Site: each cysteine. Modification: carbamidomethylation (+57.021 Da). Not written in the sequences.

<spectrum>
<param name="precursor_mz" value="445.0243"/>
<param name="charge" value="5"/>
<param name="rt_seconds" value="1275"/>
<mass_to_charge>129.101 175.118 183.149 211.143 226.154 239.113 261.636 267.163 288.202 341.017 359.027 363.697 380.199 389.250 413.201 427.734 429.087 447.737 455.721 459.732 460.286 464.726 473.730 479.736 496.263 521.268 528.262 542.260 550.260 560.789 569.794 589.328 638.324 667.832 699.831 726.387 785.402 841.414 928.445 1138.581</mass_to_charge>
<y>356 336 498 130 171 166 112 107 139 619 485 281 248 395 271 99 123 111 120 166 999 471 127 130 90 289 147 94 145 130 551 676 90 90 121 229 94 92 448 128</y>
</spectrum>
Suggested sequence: PPKTHM(+15.99)THHPISDHEATLR - very strong
Modifications: oxidation on M6
Mass error: -0.3 ppm
Observed mass: 2220.085 Da
Fragment annotation: 175.118 [y1] | 183.149 [internal PI-CO] | 211.143 [internal PI] | 226.154 [internal PK] | 239.113 [internal TH] | 288.202 [y2] | 363.697 [y6^2] | 380.199 [y10^3] | 389.250 [y3] | 413.201 [internal PISD] | 455.721 [y8-H2O^2] | 460.286 [y4] | 464.726 [y8^2] | 473.730 [b8^2] | 521.268 [y9^2] | 542.260 [b9^2] | 550.260 [internal PISDH] | 560.789 [y10-H2O^2] | 569.794 [y10^2] | 589.328 [y5] | 638.324 [y11^2] | 726.387 [y6] | 841.414 [y7] | 928.445 [y8] | 1138.581 [y10]

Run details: organism=Homo sapiens. Experimental condition: clinical group: histologically normal; time: fetal; material: liver; extract: basic reversed-phase peptide fractionation; method: basic reversed-phase fractionation, LTQ Orbitrap Elite; fraction: 32. Precursors were fragmented using HCD.